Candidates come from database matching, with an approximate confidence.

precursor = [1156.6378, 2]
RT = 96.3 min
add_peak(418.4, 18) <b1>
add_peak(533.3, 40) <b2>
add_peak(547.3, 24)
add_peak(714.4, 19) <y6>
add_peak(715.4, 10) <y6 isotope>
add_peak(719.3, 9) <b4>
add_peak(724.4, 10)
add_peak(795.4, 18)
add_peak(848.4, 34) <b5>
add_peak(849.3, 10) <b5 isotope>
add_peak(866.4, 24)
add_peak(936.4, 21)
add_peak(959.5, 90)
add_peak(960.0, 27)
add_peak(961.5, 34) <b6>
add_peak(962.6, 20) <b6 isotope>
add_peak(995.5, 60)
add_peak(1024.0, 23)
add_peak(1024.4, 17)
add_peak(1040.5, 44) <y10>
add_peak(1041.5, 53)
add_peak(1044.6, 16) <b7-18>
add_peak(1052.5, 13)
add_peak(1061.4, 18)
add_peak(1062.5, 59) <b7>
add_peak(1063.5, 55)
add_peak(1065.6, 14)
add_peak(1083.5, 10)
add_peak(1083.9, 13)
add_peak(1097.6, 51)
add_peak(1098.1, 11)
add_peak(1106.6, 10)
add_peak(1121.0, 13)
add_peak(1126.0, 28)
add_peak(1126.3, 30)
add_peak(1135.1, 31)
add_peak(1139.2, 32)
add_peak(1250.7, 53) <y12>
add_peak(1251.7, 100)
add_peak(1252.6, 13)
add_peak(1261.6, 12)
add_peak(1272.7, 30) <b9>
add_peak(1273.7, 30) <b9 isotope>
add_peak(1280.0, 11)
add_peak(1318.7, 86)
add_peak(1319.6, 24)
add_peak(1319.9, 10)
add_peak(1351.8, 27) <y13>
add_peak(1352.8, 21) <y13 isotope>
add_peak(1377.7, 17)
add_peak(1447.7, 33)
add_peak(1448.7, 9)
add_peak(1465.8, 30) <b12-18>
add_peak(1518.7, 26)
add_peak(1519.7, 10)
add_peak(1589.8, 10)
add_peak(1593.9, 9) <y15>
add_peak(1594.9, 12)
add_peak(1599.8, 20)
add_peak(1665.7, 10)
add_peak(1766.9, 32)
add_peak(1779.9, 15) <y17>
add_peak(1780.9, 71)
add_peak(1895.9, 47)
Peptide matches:
1. [TMTpro]-LDGEELTPLPGGDELALLR: highly likely, 90%
Formula: C96[13C]7H171N23[15N]2O34
Calculated mass: 2311.2596 Da
Intensity explained: 30%
Protein: Arsenical pump-driving ATPase (KY5_2113c, A0A291Q5X0)

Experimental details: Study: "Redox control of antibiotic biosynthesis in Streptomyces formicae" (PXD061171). Derived from Streptomyces formicae. Experimental condition: material: whole-cell biomass; medium: SFM agar; time: 5 days growth. The proteins were cleaved with trypsin. Spectra from Orbitrap Eclipse, fragmentation method CID. Fragment masses are of low resolution, good to about 0.5 m/z.